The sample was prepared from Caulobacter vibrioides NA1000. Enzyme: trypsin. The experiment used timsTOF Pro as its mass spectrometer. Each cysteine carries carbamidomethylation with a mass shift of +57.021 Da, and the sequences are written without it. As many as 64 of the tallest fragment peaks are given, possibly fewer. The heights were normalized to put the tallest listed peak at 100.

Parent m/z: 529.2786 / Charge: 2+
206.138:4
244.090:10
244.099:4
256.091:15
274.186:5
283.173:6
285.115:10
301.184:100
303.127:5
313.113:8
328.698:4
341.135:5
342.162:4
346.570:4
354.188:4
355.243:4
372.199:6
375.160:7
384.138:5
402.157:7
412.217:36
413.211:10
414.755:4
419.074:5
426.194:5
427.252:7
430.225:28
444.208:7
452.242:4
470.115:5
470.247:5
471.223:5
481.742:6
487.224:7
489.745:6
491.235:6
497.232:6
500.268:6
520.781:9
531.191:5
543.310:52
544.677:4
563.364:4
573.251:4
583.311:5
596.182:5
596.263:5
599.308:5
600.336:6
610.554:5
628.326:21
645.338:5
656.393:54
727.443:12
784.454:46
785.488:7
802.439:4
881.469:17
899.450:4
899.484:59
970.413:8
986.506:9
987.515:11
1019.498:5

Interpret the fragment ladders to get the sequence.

The uncharged mass of the precursor at m/z 529.2786 (2+) is 1056.543 Da.

With water plus a proton (19.018) as the starting point, the y ladder from the C-terminus reads:
y(n) 301.184: +282.166 = residues not identified by this step
y(n) 430.225: +129.041 = E
y(n) 543.310: +113.085 = L/I
y(n) 656.393: +113.083 = L/I
y(n) 727.443: +71.050 = A
y(n) 784.454: +57.011 = G
y(n) 899.484: +115.030 = D
y(n) 986.506: +87.022 = S
Difference between MH+ and the last y ion: 71.04 = A

From the N-terminus, the b series, with one proton (1.007) as its origin:
b(n) 402.157: +401.150 = residues not identified by this step
b(n) 628.326: +226.169 = perhaps L/I + L/I

That gives ASDGALLE(282.166 Da); these steps do not settle the rest. L = Leu or Ile.

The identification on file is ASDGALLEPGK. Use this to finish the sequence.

- PGK: calculated 282.169, observed 282.166
Calculated mass 1056.545 Da; observed 1056.543 Da.

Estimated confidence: 0.99
Annotation: 301.184 [y3 +PGK], 430.225 [y4 +E], 543.310 [y5 +L], 656.393 [y6 +L], 328.698 [y6^2], 727.443 [y7 +A], 784.454 [y8 +G], 899.484 [y9 +D], 986.506 [y10 +S], 402.157 [b5], 628.326 [b7 +LL], 283.173 [y3-H2O], 412.217 [y4-H2O], 413.211 [y4-NH3], 881.469 [y9-H2O], 256.091 [b3-H2O], 313.113 [b4-H2O], 497.232 [b6-H2O], 244.090 [int(DGA)], 427.252 [int(ALLE)], 987.515 [y10 13C]